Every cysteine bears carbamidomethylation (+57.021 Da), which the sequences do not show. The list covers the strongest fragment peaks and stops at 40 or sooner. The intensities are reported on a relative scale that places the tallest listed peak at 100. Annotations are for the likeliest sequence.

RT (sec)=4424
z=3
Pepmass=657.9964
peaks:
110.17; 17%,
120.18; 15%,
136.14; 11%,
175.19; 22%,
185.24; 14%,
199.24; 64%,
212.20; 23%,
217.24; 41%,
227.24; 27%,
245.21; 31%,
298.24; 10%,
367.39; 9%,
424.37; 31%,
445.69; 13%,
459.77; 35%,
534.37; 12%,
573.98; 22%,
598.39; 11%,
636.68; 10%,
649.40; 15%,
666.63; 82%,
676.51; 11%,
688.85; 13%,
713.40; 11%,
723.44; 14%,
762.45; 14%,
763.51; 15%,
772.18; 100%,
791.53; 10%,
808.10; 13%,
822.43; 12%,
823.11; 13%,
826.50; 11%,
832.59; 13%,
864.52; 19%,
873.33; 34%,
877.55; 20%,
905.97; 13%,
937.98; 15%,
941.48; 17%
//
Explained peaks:
a2 217.24
b8²⁺ or y11³⁺ 459.77
b2 245.21
b7²⁺ 424.37
b2-H2O 227.24
b10²⁺ 573.98
y1 175.19
y14²⁺ 864.52
y7 941.48
imm H 110.17
imm F 120.18
y15²⁺ 937.98
y11²⁺ 688.85
y13²⁺ 808.10
y5 713.40
imm Y 136.14
y6 826.50
y4 598.39
b6²⁺ 367.39
First choice: PFITHHNALDLDM(ox)YLR - almost certain
Molecular formula: C89H134N24O25S
Monoisotopic mass: 1970.9673 Da
Precursor mass error: +0.1 ppm
Backbone bonds with an ion: 11 of 15
Measured neutral mass: 1970.967 Da
Order taken from the database: T4-H5, A8-L9, M13-L15

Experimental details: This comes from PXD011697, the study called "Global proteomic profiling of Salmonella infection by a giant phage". Species: Salmonella phage SPN3US. Recorded for this sample: material: cells; medium: M9CA medium with glucose. The digest was prepared with trypsin. Acquisition instrument: Orbitrap Fusion Lumos. Fragment m/z values are accurate only to about 0.5.